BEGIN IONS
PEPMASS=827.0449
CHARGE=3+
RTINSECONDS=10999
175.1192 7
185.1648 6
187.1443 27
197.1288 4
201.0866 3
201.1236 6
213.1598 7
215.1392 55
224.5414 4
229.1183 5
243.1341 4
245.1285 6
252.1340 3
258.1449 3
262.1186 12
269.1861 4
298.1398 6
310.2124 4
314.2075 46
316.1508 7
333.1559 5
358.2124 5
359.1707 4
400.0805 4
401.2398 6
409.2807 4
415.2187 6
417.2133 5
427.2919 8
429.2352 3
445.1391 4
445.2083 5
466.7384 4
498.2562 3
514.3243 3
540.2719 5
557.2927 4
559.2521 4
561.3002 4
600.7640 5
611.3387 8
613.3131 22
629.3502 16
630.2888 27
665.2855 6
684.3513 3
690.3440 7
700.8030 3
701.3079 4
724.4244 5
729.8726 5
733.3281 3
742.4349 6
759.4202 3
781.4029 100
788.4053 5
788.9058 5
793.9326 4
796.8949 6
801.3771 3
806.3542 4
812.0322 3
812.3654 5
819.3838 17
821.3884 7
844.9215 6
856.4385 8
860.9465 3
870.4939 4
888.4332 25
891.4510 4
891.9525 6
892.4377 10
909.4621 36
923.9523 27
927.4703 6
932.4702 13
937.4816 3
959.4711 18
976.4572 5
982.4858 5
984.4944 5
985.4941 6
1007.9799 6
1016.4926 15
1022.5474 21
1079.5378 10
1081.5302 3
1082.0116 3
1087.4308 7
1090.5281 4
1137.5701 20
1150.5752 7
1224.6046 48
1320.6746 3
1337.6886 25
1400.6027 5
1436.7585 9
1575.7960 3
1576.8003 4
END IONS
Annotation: [(561.3002, "y4"), (690.3440, "y5"), (819.3838, "y6"), (932.4702, "y7"), (466.7384, "y7++"), (1079.5378, "y8"), (540.2719, "y8++"), (1150.5752, "y9"), (796.8949, "y13++"), (860.9465, "y14++"), (982.4858, "y16++"), (445.1391, "b3"), (1087.4308, "b9"), (600.7640, "b10++"), (665.2855, "b11++"), (1400.6027, "b12"), (700.8030, "b12++"), (801.3771, "y6-H2O"), (701.3079, "b12++ iso1")]
Leading candidate: C[Nethylmaleimide]TDANEKAELEAFLEEEERK (highly likely)
PTMs: N-ethylmaleimide on C1
Formula: C104H163N27O41S
Theoretical neutral mass: 2478.1220 Da
Error: -3.7 ppm
Share of listed intensity explained: 12%
Bonds covered: 12 of 19
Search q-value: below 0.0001
Residues the ladder does not order: C1-D3, N5-E6, A8-E9, E17-K20

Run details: Organism: Drosophila melanogaster. Experimental condition: strain: S2R+; material: cells; genotype: control knockdown (lacZ dsRNA). The proteins were cleaved with trypsin. Note that the data were acquired on Q Exactive Plus with HCD fragmentation.